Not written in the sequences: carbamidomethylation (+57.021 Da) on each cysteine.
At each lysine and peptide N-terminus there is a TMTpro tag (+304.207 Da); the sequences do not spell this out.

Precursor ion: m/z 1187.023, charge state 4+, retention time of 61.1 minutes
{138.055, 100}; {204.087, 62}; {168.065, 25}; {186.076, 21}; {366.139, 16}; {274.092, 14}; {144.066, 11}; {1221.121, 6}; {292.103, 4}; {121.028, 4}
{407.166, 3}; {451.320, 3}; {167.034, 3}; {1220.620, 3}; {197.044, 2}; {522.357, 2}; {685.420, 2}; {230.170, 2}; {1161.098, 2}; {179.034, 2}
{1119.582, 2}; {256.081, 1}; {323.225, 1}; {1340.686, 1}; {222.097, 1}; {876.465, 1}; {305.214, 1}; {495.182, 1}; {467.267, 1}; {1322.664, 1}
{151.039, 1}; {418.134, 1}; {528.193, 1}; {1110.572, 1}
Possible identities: no confident match

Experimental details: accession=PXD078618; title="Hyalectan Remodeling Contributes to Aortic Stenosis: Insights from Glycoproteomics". Species: Homo sapiens. Experimental condition: material: aortic valve leaflet; extract: guanidine HCl extract, glycopeptide enriched (HILIC-Z); multiplexed groups: control valve, noncalcified and calcified regions of diseased valve, pooled reference. Protease used: trypsin. The instrument was Orbitrap Ascend, and the fragmentation method was HCD.